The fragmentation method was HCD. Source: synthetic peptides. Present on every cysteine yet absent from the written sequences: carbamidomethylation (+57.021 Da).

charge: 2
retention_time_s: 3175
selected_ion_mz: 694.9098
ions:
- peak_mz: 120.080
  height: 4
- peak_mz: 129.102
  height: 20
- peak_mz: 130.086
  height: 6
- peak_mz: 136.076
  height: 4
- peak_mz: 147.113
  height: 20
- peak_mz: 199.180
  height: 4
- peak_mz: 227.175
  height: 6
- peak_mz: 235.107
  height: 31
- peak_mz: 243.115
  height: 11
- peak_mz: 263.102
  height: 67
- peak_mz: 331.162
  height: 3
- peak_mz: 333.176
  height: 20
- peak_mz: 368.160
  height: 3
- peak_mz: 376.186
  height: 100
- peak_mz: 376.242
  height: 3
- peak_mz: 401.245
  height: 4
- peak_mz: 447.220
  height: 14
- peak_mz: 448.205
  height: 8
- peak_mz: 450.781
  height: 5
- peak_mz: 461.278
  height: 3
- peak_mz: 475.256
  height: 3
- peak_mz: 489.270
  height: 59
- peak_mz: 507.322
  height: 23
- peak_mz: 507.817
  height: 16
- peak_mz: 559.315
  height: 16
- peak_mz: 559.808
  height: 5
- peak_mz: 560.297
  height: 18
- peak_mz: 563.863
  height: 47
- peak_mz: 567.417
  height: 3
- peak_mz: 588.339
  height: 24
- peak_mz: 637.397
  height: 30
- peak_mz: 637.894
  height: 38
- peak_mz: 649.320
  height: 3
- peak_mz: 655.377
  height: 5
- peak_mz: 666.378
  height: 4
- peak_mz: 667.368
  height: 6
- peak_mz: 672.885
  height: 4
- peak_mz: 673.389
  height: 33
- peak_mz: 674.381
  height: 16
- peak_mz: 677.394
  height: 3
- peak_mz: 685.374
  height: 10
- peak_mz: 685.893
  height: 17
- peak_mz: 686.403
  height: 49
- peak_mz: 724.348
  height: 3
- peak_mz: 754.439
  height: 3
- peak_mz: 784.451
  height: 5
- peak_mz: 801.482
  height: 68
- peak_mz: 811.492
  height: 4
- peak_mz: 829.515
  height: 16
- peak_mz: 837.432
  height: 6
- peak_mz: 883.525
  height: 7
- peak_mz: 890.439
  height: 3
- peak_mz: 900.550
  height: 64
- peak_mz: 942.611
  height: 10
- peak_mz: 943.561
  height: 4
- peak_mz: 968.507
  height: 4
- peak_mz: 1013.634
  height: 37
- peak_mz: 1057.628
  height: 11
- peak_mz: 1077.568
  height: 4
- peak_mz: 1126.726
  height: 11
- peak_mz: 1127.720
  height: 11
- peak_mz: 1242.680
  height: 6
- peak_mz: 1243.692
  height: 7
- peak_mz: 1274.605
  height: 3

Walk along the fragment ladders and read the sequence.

For precursor m/z 694.9098 and charge 2+: neutral mass 1387.805 Da.

y series | from C-terminus | start H2O + H+ (19.018):
y1 147.113: +128.095 = K
y(n) 333.176: +186.063 = a gap, perhaps W, or A + D, or E + G
y(n) 447.220: +114.044 = N
y(n) 673.389: +226.169 = a gap consistent with L/I + L/I
y(n) 801.482: +128.093 = K
y(n) 900.550: +99.068 = V
y(n) 1013.634: +113.084 = L/I
y(n) 1126.726: +113.092 = L/I
Delta mass, final y ion to intact peptide (MH+): 262.09 = a gap, perhaps D + F, or M + M

The b series is read from the N-terminus and starts from a proton (1.007):
b2 263.102: +262.095 = a gap, perhaps D + F, or M + M
b3 376.186: +113.084 = L/I
b4 489.270: +113.084 = L/I
b5 588.339: +99.069 = V
b7 829.515: +241.176 = a gap, perhaps K + L/I

Joining the ladders at b 829.515 and y 673.389: 113.08 = L/I
Joining the ladders at b 829.515 and y 447.220: 113.08 = L/I

Result: [gap 262.095]LLVKLLN[gap 186.063]K, incomplete where a mass is shown. L = Leu or Ile.

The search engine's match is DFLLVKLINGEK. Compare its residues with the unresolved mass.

DF accounts for the 262.095 gap (calc. 262.095).
GE accounts for the 186.063 gap (calc. 186.064).
Peptide mass: 1387.808 Da (calculated).

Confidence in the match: secure, 99%
Ions assigned: 120.080: imm. F, 129.102: y1-H2O, 130.086: y1-NH3, 147.113: y1, 199.180: internal LL-CO, 227.175: internal LL, 235.107: a2, 263.102: b2, 333.176: y3, 376.186: b3, 401.245: y7^2+, 447.220: y4, 450.781: y8^2+, 461.278: a4, 489.270: b4, 507.322: y9^2+, 563.863: y10^2+, 588.339: b5, 637.397: y11^2+, 637.894: y11^2+ iso1, 655.377: y6-H2O, 673.389: y6, 686.403: precursor-NH3^2+, 784.451: y7-NH3, 801.482: y7, 829.515: b7, 883.525: y8-NH3, 900.550: y8, 1013.634: y9, 1126.726: y10, 1127.720: y10 iso1